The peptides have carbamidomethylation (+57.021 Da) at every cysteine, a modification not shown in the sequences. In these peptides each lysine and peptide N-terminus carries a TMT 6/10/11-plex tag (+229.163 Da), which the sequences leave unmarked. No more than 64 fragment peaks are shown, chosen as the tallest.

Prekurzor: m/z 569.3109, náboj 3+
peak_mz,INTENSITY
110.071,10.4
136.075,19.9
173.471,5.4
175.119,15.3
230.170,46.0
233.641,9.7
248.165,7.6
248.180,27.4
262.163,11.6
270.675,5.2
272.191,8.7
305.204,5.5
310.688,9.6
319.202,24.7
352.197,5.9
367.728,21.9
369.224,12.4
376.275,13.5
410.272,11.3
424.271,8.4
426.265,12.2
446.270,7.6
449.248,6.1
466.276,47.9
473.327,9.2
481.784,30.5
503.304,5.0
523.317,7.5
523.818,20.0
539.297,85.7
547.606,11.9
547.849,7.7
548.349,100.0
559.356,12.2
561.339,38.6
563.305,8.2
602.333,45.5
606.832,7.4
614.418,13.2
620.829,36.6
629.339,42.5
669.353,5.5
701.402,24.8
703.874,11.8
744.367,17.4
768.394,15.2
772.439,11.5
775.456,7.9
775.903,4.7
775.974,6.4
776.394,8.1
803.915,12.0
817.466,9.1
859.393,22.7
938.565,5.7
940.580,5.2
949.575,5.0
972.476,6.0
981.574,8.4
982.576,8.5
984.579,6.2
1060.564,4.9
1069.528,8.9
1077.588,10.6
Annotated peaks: 175.119 = y1; 369.224 = y3; 466.276 = y4; 233.641 = y4(2+); 629.339 = y5; 744.367 = y6; 859.393 = y7; 972.476 = y8; 1069.528 = y9; 270.675 = b3(2+); 319.202 = b4(2+); 367.728 = b5(2+); 424.271 = b6(2+); 481.784 = b7(2+); 1077.588 = b8; 539.297 = b8(2+); 620.829 = b9(2+); 669.353 = b10(2+); 352.197 = y3-NH3; 449.248 = y4-NH3; 426.265 = b2-NH3; 523.317 = b3-NH3; 262.163 = b3-NH3(2+); 310.688 = b4-NH3(2+); 1060.564 = b8-NH3; 563.305 = precursor-H2O(3+); 136.075 = immonium Y; 230.170 = intact tag
Best hit: RGPPPIDDYPPPR
Conf.: high, 99%
Theoretical neutral mass: 1704.9150 Da
Precursor error: -2.4 ppm
Backbone bonds with an ion: 9 of 12
Protein: Splicing factor srp2-like protein (CTHT_0043780, G0S8X5)
Position in protein: 239-251
Protein's organism: Chaetomium thermophilum
Stretches of unproven order: R1-P3

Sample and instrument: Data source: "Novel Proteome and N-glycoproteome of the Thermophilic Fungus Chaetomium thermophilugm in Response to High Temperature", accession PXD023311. Sample species: Thermochaetoides thermophila. Conditions of this sample: strain: CGMCC 3.17990; material: mycelium; medium: CCM medium; time: 3 days growth; temperature: 30, 50 and 55 °C mixed in one TMT set; fraction: 17. The peptides come from proteins digested with trypsin. Fragmentation by HCD; spectra measured on Q Exactive Plus.